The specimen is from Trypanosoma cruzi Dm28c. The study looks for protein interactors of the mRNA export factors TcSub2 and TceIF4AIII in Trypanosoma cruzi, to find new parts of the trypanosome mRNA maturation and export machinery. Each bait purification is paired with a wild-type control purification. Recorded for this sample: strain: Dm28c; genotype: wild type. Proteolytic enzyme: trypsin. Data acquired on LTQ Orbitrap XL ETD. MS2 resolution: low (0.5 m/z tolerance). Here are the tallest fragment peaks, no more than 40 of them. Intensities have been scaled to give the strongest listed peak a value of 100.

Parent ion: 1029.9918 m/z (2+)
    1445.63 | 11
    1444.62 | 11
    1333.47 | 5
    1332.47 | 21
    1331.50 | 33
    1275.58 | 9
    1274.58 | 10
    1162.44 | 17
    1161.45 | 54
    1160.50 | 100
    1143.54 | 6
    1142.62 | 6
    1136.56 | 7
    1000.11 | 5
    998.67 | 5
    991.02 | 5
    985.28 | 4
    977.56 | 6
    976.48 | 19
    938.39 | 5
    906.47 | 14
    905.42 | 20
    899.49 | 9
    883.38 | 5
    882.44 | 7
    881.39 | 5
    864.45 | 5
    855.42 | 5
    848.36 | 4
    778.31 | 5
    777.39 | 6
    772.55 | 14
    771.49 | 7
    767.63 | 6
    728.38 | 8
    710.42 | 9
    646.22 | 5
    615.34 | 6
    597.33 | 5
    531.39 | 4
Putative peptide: AAEETILGNPSAGAMDDLQR
ID confidence: almost certain, 99%
Calculated mass: 2057.9688 Da | Precursor error: +0.1 ppm | Matched intensity: 82% | Cleavages seen: 10 of 19 | Protein match: ATP-dependent zinc metallopeptidase (TCDM_02357, V5DN25) | Residues: 271-290 | Protein's organism: Trypanosoma cruzi | Precursor neutral mass: 2057.969 Da | Residues the ladder does not order: A1-I6, P10-S11, D17-R20
Assignments:
y4 531.39
b6-H2O 597.33
b6 615.34
y5 646.22
b7-H2O 710.42
b7 728.38
y6 777.39
y7 848.36
b9-H2O 881.39
b9-NH3 882.44
b9-NH3 isotope 883.38
b9 899.49
y8 905.42
y8 isotope 906.47
y9 976.48
y9 isotope 977.56
b12-H2O 1136.56
y11-H2O 1142.62
y11-NH3 1143.54
y11 1160.50
y11 isotope 1161.45
y12 1274.58
y12 isotope 1275.58
y13 1331.50
y13 isotope 1332.47
y14 1444.62
y14 isotope 1445.63